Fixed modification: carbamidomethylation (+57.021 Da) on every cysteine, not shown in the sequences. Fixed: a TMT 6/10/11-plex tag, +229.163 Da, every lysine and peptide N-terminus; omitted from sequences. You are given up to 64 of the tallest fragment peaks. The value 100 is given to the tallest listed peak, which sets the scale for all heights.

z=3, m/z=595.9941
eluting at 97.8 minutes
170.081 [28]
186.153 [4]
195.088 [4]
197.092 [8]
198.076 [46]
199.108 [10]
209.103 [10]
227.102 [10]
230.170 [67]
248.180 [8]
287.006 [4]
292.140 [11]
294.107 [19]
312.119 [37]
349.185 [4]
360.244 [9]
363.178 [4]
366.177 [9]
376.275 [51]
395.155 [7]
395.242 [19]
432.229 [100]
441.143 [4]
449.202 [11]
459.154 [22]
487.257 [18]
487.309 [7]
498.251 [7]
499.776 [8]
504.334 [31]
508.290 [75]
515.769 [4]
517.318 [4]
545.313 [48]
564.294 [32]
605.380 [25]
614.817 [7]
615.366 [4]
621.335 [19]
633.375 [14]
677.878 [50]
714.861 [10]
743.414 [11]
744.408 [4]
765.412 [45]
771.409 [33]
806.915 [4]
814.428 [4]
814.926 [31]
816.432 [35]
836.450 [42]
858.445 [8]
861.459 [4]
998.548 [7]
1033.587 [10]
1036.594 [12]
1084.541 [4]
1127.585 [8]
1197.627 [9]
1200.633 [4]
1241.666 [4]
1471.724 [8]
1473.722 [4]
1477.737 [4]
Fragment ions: 376.28 y1 +K, 504.33 y2 +Q, 633.38 y3 +E, 395.24 y4²⁺ +R, 508.29 y6²⁺ +PE, 1241.67 y8 +PE, 621.34 y8²⁺, 677.88 y9²⁺ +I, 432.23 b2 +SD, 545.31 b3 +I, 771.41 b5 +PE, 487.31 y2-NH3, 615.37 y3-H2O, 998.55 y6-NH3, 499.78 y6-NH3²⁺, 1127.59 y7-NH3, 564.29 y7-NH3²⁺, 517.32 a3, 743.41 a5, 199.11 internal-PE-CO, 227.10 internal-PE, 230.17 intact tag
Candidate sequences:
  SDIPEPEREQK, probability 0.99
Formula: C71[13C]8H130N18[15N]2O26 | Monoisotopic mass: 1784.9674 Da | Explained intensity: 53% | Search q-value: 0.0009 | Measured neutral mass: 1784.960 Da | Order taken from the database: S1-D2, P4-E5, P6-E7

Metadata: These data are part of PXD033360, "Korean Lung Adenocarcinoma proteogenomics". Sample source (organism): Homo sapiens. The sample: material: lung tissue; clinical group: never-smoker lung adenocarcinoma without EGFR or ALK alteration; extract: tryptic peptides, high-pH reversed-phase fraction, global proteome; fraction: 12. The sample was digested using trypsin. Instrument = Q Exactive; fragmentation = HCD.